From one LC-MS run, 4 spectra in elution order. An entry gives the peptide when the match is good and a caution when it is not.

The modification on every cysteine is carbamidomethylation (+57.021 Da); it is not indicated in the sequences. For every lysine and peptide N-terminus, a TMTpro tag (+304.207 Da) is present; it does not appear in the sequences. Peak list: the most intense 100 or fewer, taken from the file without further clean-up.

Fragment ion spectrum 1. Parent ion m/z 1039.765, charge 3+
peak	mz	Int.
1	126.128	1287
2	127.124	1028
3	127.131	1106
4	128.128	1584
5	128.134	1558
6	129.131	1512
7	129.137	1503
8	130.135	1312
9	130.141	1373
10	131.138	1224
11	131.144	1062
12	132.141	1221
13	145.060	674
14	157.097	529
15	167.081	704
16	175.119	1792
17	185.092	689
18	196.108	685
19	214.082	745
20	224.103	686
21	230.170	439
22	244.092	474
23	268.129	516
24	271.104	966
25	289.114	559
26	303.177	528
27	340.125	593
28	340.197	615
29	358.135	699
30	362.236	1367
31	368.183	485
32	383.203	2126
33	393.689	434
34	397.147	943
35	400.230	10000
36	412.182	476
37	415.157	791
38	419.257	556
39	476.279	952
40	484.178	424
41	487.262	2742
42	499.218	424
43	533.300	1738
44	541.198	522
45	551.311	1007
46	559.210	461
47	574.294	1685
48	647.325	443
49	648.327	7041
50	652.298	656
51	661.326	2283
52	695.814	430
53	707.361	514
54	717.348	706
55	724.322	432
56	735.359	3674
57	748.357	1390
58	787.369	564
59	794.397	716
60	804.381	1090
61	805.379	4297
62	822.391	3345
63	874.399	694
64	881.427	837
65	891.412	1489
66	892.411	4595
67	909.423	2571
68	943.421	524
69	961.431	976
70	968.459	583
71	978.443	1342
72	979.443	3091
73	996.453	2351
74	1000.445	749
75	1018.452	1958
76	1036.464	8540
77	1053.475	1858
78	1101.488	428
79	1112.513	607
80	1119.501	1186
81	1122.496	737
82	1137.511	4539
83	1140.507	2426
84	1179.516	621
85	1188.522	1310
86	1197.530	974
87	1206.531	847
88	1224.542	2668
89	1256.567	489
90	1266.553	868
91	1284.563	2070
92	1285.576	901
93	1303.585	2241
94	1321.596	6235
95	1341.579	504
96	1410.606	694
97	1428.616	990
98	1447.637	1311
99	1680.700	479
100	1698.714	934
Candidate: GGGGN[Deamidated]S[Phospho]SSSGSGSGSGSGSPSTGSSGSSSSPGAR
Match confidence: good
Molecular formula: C107[13C]7H187N38[15N]2O60P
Explained intensity: 72%
Cleavages seen: 19 of 33
Taxon: Mus musculus
Precursor neutral mass: 3116.273 Da
Peak assignments: y4 400.230, y12 1036.464, b5 648.327, y15 1321.596, y10 892.411, y13 1137.511, y9 805.379, y11 979.443, y5 487.262, y14 1224.542, y7 661.326, y15-H2O 1303.585, y4-NH3 383.203, y12-H2O 1018.452, y1 175.119, b4 533.300, y6 574.294, reporter 128.128, reporter 128.134, reporter 129.131, reporter 129.137, b8-H3PO4 891.412, y8 748.357, reporter 130.141, b1 362.236, b9-H3PO4 978.443, reporter 130.135, y17-H2O 1447.637, reporter 126.128, reporter 131.138, reporter 132.141, y13-H2O 1119.501, reporter 127.131, b7-H3PO4 804.381, reporter 131.144, reporter 127.124, y11-H2O 961.431, b3 476.279, b19-H3PO4 1698.714, b13-H3PO4 1266.553, y14-H2O 1206.531, b11-H3PO4 1122.496, b6-H3PO4 717.348, internal SP-H2O 167.081, y10-H2O 874.399, b15-H3PO4 1410.606, internal SP 185.092, internal SG 145.060, y15-H2O^2 652.298, b12-H3PO4 1179.516, y9-H2O 787.369, internal SGSG 289.114, b2 419.257, internal SP-CO 157.097, y3 303.177, y17-H2O^2 724.322, y16-H2O^2 695.814

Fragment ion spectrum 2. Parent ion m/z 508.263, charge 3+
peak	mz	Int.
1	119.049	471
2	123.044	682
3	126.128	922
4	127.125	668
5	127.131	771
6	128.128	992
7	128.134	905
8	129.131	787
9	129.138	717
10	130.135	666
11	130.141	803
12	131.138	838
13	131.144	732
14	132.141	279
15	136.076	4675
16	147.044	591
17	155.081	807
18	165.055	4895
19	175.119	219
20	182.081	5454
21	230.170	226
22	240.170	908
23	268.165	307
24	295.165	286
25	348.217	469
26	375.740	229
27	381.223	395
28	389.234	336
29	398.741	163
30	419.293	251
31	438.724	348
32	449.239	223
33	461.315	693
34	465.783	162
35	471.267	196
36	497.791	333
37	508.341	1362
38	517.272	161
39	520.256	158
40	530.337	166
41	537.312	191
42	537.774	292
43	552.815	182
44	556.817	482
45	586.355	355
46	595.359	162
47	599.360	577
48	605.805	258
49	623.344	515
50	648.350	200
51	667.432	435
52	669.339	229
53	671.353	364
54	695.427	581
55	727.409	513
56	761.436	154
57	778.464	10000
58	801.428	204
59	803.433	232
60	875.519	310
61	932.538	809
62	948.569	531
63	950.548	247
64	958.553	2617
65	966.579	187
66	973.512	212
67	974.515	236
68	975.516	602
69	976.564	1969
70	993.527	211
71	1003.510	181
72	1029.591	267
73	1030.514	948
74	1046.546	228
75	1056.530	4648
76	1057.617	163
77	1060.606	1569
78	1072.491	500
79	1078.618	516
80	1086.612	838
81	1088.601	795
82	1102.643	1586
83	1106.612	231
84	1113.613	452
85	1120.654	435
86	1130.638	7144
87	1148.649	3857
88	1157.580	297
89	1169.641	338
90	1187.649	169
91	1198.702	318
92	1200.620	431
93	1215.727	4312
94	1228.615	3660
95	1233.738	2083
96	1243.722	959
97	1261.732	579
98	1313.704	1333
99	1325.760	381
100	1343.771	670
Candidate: RPHT[Phospho]PTPGIY
Match confidence: good
Molecular formula: C60[13C]7H105N16[15N]2O20P
Explained intensity: 55%
Cleavages seen: 6 of 9
Taxon: Mus musculus
Precursor neutral mass: 1521.767 Da
Peak assignments: b4-H3PO4 778.464, b8-H3PO4 1130.638, y1 182.081, immonium Y 136.076, b6-H2O 1056.530, b8 1228.615, b6-H3PO4 976.564, reporter 128.128, b9-H3PO4 1243.722, reporter 126.128, reporter 128.134, reporter 131.138, internal PG 155.081, reporter 130.141, reporter 129.131, reporter 127.131, reporter 131.144, reporter 129.138, b1 461.315, reporter 127.125, reporter 130.135, b3 695.427, b3^2 348.217, a3 667.432, a8 1200.620, b9^2 671.353, b4^2 438.724, b5-H3PO4 875.519, internal PGI 268.165, b6^2 537.774, y2 295.165, reporter 132.141, b8-H2O^2 605.805, y4 449.239, b7-H3PO4^2 537.312

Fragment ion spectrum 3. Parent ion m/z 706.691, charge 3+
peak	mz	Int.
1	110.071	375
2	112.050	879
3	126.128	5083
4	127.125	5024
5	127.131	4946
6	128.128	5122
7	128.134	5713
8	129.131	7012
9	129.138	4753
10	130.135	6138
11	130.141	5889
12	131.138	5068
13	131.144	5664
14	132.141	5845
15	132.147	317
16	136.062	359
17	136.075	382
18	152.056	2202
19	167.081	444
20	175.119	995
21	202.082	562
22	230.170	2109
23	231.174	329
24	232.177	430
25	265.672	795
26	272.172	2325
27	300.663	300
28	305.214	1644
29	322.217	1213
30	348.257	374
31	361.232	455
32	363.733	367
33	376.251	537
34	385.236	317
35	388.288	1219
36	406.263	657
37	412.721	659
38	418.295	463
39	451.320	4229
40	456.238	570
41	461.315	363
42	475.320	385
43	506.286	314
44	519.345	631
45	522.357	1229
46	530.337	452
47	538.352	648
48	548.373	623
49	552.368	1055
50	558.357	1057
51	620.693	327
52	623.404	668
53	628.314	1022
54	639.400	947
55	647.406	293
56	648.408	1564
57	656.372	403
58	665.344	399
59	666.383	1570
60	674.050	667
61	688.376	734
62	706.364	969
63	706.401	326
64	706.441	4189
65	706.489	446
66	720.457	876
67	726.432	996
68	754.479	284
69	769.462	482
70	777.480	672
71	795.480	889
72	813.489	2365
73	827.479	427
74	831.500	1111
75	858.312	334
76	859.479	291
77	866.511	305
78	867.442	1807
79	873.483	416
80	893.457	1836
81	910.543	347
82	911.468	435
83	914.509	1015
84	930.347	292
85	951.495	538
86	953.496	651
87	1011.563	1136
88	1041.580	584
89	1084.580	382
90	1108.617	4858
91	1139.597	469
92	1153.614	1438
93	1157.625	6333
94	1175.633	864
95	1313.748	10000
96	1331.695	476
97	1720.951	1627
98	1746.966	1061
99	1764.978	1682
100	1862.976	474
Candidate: RS[Phospho]IT[Phospho]SPPSTSSTK at M+1
Match confidence: fair
Next best: RS[Phospho]ITS[Phospho]PPSTSSTK at M+1 (speculative)
Taxon: Mus musculus
Precursor neutral mass: 2117.051 Da (M+1 peak)
Peak assignments for the leading candidate: reporter 129.131, reporter 130.135, reporter 130.141, reporter 132.141, reporter 128.134, reporter 131.144, reporter 128.128, reporter 126.128, reporter 131.138, reporter 127.125, reporter 127.131, y8 1108.617, reporter 129.138, y1 451.320, whole tag 305.214, b3-H3PO4^2 322.217, y7 1011.563, y2 552.368, b2 628.314, y6 914.509, y4 726.432, y3 639.400, b2-H3PO4^2 265.672, b4-H3PO4^2 412.721, b5-H3PO4^2 456.238, b2-H3PO4 530.337, b5-H3PO4 911.468, y5 827.479, b1 461.315, reporter 132.147, y7^2 506.286

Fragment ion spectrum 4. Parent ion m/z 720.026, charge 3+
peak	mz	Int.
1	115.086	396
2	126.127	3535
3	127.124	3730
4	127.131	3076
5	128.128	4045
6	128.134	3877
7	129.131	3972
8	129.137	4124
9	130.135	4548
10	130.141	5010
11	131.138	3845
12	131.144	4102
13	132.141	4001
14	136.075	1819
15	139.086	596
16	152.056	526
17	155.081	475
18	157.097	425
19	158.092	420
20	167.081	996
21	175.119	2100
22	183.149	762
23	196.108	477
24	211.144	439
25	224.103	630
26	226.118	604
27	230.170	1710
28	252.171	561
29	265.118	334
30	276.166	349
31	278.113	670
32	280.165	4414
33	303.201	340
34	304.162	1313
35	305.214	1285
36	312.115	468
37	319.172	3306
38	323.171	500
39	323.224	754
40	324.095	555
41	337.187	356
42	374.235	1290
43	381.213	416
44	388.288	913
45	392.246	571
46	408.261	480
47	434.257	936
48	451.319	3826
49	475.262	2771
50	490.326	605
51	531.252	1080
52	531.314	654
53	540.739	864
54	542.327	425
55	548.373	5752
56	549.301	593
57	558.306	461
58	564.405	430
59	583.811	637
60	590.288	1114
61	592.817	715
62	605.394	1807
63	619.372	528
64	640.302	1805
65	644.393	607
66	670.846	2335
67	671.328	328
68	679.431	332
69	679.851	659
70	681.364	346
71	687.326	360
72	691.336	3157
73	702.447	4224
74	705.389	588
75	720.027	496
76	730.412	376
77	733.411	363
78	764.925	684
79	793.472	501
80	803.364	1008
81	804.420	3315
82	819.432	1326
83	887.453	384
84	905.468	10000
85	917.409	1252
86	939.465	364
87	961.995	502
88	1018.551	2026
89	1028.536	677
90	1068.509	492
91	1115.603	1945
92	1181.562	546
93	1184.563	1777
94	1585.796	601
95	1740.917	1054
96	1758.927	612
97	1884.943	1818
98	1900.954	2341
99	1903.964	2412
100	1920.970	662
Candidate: SLNNQIESIRS[Phospho]PDGSR at M+1
Match confidence: fair
Precursor neutral mass: 2157.056 Da (M+1 peak)
Peak assignments: reporter 130.141, reporter 130.135, reporter 129.137, reporter 131.144, reporter 128.128, reporter 132.141, reporter 129.131, reporter 128.134, reporter 131.138, reporter 127.124, reporter 126.127, y3 319.172, reporter 127.131, y1 175.119, whole tag 305.214, y5 531.252, b13-H3PO4 1740.917, b11-H3PO4^2 764.925, b1 392.246, b3 619.372, y1-NH3 158.092, b10^2 730.412, b4 733.411

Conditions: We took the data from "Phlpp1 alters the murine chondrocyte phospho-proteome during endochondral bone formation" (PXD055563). Species sampled: Mus musculus. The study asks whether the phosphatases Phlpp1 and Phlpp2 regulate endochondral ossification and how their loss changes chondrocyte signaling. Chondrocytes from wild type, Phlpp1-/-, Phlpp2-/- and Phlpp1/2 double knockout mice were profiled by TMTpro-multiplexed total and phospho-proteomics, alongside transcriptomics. Recorded for this sample: material: chondrocytes; extract: phosphopeptide enriched (Fe-NTA); fraction: 05. Peptides were generated by digestion with trypsin. The instrument in this experiment was Orbitrap Fusion Lumos.